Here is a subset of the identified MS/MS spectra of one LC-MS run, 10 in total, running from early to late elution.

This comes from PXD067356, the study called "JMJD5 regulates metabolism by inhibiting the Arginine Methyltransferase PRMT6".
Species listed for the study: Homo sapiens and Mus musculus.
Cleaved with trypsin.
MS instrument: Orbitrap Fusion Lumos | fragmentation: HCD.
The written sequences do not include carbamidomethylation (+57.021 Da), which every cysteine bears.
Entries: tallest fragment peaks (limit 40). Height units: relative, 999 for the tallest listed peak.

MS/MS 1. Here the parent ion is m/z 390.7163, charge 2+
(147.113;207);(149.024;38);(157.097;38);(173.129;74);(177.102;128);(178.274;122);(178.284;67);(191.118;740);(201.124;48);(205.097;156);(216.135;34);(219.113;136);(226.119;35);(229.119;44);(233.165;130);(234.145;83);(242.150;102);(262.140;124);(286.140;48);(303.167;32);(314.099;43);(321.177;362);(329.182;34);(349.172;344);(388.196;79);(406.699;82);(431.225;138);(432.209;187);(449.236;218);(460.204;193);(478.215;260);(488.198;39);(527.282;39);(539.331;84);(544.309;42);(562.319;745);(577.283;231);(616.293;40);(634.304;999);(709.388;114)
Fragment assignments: y1 (147.113), a2 (191.118), y2-H2O (216.135), b2 (219.113), y2 (234.145), int(IQ) (242.150), y3-H2O (303.167), y3 (321.177), int(IQS) (329.182), y4-H2O (431.225), y4-NH3 (432.209), y4 (449.236), y5-H2O (544.309), y5 (562.319), y6 (709.388)
Best hit: AFIQSSK
Confidence: confident
Lower-ranked matches: nothing close
Order not shown by the fragments: none
Likely also present: FGVESDK [z=2] - b2 (205.097), y2 (262.140), y3 (349.172), y4 (478.215), y5 (577.283), y6 (634.304)

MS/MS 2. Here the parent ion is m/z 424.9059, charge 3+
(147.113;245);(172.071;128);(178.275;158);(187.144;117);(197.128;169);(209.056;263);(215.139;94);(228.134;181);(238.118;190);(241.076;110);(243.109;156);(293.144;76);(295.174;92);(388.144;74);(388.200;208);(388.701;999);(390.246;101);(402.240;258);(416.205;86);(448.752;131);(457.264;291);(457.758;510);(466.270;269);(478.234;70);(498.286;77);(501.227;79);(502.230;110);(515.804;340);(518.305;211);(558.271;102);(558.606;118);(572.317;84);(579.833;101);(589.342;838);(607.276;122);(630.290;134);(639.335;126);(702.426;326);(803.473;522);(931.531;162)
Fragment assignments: y1 (147.113), b2 (172.071), int(TI-CO) (187.144), int(TI-H2O) (197.128), int(TI) (215.139), int(VQ) (228.134), b3 (243.109), y5++ (295.174), y3 (390.246), y7++ (402.240), y8-H2O++ (457.264), y8-NH3++ (457.758), y8++ (466.270), y9++ (515.804), y4 (518.305), y5-NH3 (572.317), y11++ (579.833), y5 (589.342), y6 (702.426), y7 (803.473), y8 (931.531)
Best hit: NGAVQTIAQRSK
Confidence: confident
Lower-ranked matches: nothing close
Order not shown by the fragments: R10-S11

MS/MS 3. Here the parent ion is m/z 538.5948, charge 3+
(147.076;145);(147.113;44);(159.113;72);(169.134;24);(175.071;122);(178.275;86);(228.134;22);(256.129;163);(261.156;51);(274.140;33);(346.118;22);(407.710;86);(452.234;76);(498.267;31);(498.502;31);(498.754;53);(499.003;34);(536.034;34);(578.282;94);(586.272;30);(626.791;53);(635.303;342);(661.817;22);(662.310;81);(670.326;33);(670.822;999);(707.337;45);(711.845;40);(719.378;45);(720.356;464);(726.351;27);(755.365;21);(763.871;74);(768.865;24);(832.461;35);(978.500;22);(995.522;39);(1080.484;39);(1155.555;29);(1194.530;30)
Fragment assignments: a2 (147.076), y1 (147.113), b2 (175.071), b3-H2O (256.129), y2 (261.156), b3 (274.140), int(ANC) (346.118), y8++ (498.267), y9++ (578.282), b11++ (626.791), y10++ (635.303), y11-H2O++ (661.817), y11-NH3++ (662.310), y11++ (670.822), y12-NH3++ (711.845), y6 (719.378), y12++ (720.356), y13-NH3++ (755.365), y13++ (763.871), y7 (832.461), y8-NH3 (978.500), y8 (995.522), y9 (1155.555)
Best hit: SSVANCYIRNSTNK
Confidence: confident
Lower-ranked matches: nothing close
Order not shown by the fragments: R9-S11

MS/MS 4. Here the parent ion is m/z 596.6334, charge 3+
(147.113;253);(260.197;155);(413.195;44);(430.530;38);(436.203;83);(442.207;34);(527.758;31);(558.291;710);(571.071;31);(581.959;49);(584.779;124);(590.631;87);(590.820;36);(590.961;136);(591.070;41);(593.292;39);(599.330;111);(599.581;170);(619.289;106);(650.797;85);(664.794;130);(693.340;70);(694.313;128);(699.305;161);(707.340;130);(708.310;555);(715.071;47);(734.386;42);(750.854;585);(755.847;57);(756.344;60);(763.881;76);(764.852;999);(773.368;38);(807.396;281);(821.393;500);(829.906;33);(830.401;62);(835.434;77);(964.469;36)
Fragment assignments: y1 (147.113), y2 (260.197), b8++ (527.758), y13+++ (558.291), b9++ (584.779), precursor-H2O+++ (590.631), precursor-NH3+++ (590.961), b10++ (664.794), b11-H2O++ (699.305), b11++ (708.310), y6 (734.386), b12-H2O++ (755.847), b12-NH3++ (756.344), b12++ (764.852), b6-NH3 (773.368), b13++ (821.393), y7 (835.434)
Best hit: DFRRNTYTNCSLIK
Confidence: confident
Lower-ranked matches: nothing close
Order not shown by the fragments: F2-Y7

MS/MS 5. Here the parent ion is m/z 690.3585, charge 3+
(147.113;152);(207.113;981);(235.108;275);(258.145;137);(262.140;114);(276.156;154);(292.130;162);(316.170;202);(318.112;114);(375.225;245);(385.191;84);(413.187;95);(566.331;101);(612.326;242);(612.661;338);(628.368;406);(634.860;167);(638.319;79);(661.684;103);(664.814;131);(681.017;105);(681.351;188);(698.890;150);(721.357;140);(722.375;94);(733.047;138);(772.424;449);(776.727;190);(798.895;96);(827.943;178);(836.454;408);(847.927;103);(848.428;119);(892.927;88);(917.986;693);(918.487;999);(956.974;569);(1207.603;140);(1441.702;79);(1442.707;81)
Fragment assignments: y1 (147.113), a2 (207.113), b2 (235.108), y2-H2O (258.145), y2 (276.156), int(YQ) (292.130), y3 (375.225), y10++ (566.331), y15+++ (612.326), y15+++ 13C (612.661), y6 (628.368), y11++ (634.860), b10++ (664.814), y12++ (698.890), b11++ (721.357), y13++ (772.424), y14-NH3++ (827.943), y14++ (836.454), b14++ (847.927), b14++ 13C (848.428), y15++ (917.986), y15++ 13C (918.487), b11 (1441.702), b11 13C (1442.707)
Best hit: SFYQFQHYRAIPGVVEK
Confidence: confident
Lower-ranked matches: nothing close
Order not shown by the fragments: S1-F2, Y8-A10, P12-V14

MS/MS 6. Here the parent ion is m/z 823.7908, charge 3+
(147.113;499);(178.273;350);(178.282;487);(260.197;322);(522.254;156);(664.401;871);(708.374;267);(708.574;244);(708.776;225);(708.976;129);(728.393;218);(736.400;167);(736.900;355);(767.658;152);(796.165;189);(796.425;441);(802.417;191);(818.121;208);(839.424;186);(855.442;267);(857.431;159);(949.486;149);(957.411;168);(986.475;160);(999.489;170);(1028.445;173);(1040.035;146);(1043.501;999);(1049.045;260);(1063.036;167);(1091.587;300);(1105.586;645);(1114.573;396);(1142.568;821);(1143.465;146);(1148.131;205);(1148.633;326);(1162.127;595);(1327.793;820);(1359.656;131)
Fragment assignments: y1 (147.113), y2 (260.197), b9++ (522.254), y12++ (664.401), b6 (728.393), precursor-NH3+++ (818.121), b7-H2O (839.424), b7 (857.431), b8 (986.475), b19-H2O++ (1040.035), b9 (1043.501), b19++ (1049.045), y20-H2O++ (1091.587), b20++ (1105.586), a10 (1114.573), b10 (1142.568), b21++ (1162.127), y12 (1327.793)
Best hit: IRLESEEEGVPSTAIREISLLK
Confidence: probable
Lower-ranked matches: nothing close
Order not shown by the fragments: I1-E6, P11-S19

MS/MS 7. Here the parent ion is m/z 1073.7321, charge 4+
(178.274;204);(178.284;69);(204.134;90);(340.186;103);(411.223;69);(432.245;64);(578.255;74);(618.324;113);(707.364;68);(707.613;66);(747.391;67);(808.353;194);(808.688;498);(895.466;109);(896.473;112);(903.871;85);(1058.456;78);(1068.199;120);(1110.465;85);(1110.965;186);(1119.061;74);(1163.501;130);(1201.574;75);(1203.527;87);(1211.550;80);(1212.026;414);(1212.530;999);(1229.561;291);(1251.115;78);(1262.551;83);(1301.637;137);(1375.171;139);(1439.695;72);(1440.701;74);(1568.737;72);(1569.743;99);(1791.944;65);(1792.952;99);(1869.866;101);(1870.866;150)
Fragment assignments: y2 (204.134), int(PLE) (340.186), int(PLEA) (411.223), y4 (432.245), int(PPNGPD) (578.255), y5 (618.324), y21+++ (808.353), y21+++ 13C (808.688), b7 (895.466), b7 13C (896.473), y20++ (1163.501), b10-H2O (1211.550), y21++ (1212.026), b10-NH3 (1212.530), b10 (1229.561), y22++ (1262.551), b12 (1439.695), b12 13C (1440.701), b13 (1568.737), b13 13C (1569.743), b16 (1869.866), b16 13C (1870.866)
Best hit: TEFTRFLCSSPLEAETPPNGPDCGYGSFHQQYWLDGK
Confidence: probable
Lower-ranked matches: nothing close
Order not shown by the fragments: T1-L7, C8-S10, P11-L12, A14-E15, P18-Y32, L34-D35, G36-K37

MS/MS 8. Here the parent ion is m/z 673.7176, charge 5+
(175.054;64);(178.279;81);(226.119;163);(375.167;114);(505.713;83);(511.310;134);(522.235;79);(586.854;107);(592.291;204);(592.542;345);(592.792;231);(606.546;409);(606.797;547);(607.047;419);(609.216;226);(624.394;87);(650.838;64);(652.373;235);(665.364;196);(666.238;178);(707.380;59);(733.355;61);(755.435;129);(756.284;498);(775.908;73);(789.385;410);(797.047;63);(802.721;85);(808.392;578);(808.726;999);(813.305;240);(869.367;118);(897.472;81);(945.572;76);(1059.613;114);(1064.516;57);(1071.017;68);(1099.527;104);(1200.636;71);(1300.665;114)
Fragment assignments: y4 (511.310), y5 (624.394), y11++ (650.838), b5 (666.238), y12++ (707.380), y6 (755.435), y13++ (775.908), b6 (813.305), y11 (1300.665)
Best hit: MCPNYFIPQCNM(ox)LEHLSEETVMLHARK
Confidence: probable
Lower-ranked matches: nothing close
Order not shown by the fragments: M1-Y5, I7-E14, S17-V21, H24-K27

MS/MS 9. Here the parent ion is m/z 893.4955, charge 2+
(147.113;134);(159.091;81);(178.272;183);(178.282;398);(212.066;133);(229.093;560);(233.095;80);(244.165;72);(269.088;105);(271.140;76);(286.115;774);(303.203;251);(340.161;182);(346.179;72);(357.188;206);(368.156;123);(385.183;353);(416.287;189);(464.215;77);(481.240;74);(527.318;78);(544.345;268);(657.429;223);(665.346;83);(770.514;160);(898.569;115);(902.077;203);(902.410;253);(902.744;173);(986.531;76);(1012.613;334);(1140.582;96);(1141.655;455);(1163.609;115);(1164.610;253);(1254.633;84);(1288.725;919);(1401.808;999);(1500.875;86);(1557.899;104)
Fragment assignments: y1 (147.113), b2-NH3 (212.066), b2 (229.093), b3-NH3 (269.088), int(NGV) (271.140), b3 (286.115), y3 (303.203), a4 (357.188), b4-NH3 (368.156), b4 (385.183), y4 (416.287), b5-NH3 (481.240), y5-NH3 (527.318), y5 (544.345), y6 (657.429), y7 (770.514), y8 (898.569), y9 (1012.613), y10 (1141.655), y11 (1288.725), y12 (1401.808), y13 (1500.875), y14 (1557.899)
Best hit: NNGVLFENQLLQIGVK
Confidence: confident
Lower-ranked matches: nothing close
Order not shown by the fragments: G14-V15

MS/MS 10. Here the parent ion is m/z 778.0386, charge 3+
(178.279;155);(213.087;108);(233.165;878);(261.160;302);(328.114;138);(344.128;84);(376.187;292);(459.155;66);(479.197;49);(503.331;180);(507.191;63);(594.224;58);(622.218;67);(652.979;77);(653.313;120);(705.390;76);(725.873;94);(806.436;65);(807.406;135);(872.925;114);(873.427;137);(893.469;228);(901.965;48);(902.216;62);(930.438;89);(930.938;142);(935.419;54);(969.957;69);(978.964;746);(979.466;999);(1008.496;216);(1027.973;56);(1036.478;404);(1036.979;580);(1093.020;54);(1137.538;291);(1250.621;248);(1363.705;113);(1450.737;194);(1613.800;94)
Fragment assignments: int(DP) (213.087), a2 (233.165), b2 (261.160), int(DPD) (328.114), int(PDM) (344.128), b3 (376.187), int(DPDM) (459.155), y4 (503.331), int(PDMY) (507.191), int(PDMYS) (594.224), y17+++ (652.979), y17+++ 13C (653.313), y6 (705.390), y13++ (725.873), y7 (806.436), y14++ (807.406), y15++ (872.925), y15++ 13C (873.427), y8 (893.469), y16++ (930.438), y16++ 13C (930.938), y17-H2O++ (969.957), y17++ (978.964), y17++ 13C (979.466), y9 (1008.496), y18-NH3++ (1027.973), y18++ (1036.478), y18++ 13C (1036.979), y19++ (1093.020), y10 (1137.538), y11 (1250.621), y12 (1363.705), y13 (1450.737), y14 (1613.800)
Best hit: FLDPDMYSLLEDSTSDLRSK
Confidence: confident
Lower-ranked matches: nothing close
Order not shown by the fragments: S15-D16, L17-K20